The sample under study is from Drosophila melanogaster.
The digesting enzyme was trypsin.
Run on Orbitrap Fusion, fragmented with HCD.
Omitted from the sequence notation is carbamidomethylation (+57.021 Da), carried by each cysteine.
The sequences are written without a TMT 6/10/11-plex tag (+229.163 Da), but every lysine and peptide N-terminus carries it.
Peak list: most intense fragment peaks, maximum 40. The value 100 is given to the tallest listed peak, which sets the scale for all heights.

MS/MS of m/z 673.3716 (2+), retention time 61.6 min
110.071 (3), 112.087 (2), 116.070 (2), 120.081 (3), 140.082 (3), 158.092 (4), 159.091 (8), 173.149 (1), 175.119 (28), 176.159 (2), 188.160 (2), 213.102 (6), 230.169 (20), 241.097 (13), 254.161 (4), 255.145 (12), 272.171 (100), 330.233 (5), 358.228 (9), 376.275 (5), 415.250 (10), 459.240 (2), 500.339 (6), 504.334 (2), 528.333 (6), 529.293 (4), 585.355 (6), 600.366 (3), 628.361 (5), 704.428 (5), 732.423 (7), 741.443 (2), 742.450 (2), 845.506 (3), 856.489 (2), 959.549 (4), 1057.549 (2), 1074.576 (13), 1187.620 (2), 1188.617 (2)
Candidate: QGIGFLNDPR, probability 0.99
Calculated mass: 1344.7353 Da
Error: -4.9 ppm
Intensity explained: 78%
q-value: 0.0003
Explained peaks: 175.119 -> y1, 272.171 -> y2, 358.228 -> b1, 415.250 -> b2, 528.333 -> b3, 585.355 -> b4, 732.423 -> b5, 845.506 -> b6, 959.549 -> b7, 1074.576 -> b8, 158.092 -> y1-17, 254.161 -> y2-18, 255.145 -> y2-17, 1057.549 -> b8-17, 330.233 -> a1, 500.339 -> a3, 704.428 -> a5, 112.087 -> R-17 immonium, 120.081 -> F immonium, 230.169 -> whole tag